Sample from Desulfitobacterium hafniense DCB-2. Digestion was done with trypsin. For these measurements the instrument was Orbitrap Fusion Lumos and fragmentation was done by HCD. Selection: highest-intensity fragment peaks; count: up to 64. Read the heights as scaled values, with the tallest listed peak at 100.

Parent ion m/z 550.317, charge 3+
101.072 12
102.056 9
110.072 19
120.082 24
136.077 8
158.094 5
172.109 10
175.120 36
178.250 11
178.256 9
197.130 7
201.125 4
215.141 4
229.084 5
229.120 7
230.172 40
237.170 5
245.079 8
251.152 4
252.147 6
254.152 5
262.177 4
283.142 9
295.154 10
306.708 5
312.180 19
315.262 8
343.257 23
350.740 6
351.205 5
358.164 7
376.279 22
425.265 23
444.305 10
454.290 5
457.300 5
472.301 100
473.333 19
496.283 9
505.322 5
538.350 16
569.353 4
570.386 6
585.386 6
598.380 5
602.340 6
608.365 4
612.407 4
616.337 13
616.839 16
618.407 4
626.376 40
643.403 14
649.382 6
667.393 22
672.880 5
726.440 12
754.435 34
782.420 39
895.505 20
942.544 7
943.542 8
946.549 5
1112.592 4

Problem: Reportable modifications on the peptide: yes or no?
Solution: Yes, the following: a TMT 6/10/11-plex tag on the N-terminus and deamidation on Q8.

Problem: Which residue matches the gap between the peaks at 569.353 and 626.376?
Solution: The distance between the peaks is 57.023, which fits the residue mass of glycine (G), 57.021.

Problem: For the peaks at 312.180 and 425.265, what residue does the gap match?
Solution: Gap 113.085: leucine or isoleucine (L/I), residue mass 113.084.

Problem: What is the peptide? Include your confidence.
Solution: [TMT6plex]-IEPGQLDQ[Deamidated]LLHR
Match probability: 0.99
Lower-ranked matches: none close

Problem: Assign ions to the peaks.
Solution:
101.072 imm Q
102.056 imm E
110.072 imm H
158.094 y1-NH3
175.120 y1
201.125 internal-LD-CO
229.120 internal-LD
230.172 intact tag
245.079 internal-DQ[Deamidated]
251.152 internal-LH
283.142 internal-PGQ
295.154 y2-NH3
312.180 y2
315.262 a1
343.257 b1
358.164 internal-LDQ[Deamidated]
425.265 y3
444.305 a2
454.290 b2-H2O
472.301 b2
538.350 y4
569.353 b3
598.380 a4
608.365 b4-H2O
626.376 b4
667.393 y5
726.440 a5
754.435 b5
782.420 y6
895.505 y7

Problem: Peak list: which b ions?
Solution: b1, b2, b3, b4 and b5.